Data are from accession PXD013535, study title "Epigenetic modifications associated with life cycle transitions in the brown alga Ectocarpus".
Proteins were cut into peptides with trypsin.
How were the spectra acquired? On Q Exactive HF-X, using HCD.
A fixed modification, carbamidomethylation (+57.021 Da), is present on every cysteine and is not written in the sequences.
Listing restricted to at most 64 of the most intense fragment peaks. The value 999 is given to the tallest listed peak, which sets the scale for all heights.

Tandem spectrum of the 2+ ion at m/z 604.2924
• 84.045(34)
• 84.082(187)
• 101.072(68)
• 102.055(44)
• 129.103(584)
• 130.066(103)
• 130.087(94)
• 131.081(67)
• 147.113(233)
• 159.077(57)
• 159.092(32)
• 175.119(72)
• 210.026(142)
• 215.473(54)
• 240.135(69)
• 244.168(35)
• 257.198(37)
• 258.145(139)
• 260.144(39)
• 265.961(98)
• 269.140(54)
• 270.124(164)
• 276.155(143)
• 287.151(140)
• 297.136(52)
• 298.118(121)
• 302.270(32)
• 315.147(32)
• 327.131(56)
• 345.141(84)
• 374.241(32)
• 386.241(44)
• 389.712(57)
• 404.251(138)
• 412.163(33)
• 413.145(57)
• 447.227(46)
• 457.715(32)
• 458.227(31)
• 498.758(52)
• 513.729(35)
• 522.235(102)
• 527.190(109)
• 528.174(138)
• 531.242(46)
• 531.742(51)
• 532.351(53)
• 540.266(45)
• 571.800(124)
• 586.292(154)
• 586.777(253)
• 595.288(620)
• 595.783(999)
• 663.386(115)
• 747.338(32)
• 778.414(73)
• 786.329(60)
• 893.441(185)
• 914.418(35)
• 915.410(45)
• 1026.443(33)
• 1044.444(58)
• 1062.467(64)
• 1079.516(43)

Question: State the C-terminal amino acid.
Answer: Lysine (K).

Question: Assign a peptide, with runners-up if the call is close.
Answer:
1) QWDDMKKEK (99%)

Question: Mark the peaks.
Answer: 147.113 [y1], 276.155 [y2], 404.251 [y3], 532.351 [y4], 663.386 [y5], 778.414 [y6], 389.712 [y6^2+], 893.441 [y7], 447.227 [y7^2+], 1079.516 [y8], 540.266 [y8^2+], 315.147 [b2], 531.242 [b8^2+], 129.103 [y1-18], 130.087 [y1-17], 258.145 [y2-18], 386.241 [y3-18], 297.136 [b2-18], 298.118 [b2-17], 412.163 [b3-18], 413.145 [b3-17], 527.190 [b4-18], 528.174 [b4-17], 786.329 [b6-18], 914.418 [b7-18], 915.410 [b7-17], 457.715 [b7-18^2+], 1044.444 [b8-17], 522.235 [b8-18^2+], 101.072 [a1], 287.151 [a2], 595.288 [precursor-18^2+], 595.783 [precursor-17^2+], 257.198 [KK internal], 260.144 [MK internal], 84.045 [immonium E-18], 84.082 [immonium K-17], 102.055 [immonium E], 159.092 [immonium W], 531.742 [b8^2+ isotope]

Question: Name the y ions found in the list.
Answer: y1, y2, y3, y4, y5, y6, y7 and y8.

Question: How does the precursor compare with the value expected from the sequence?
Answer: The deviation from the calculated m/z of 604.2924 is -0.1 ppm.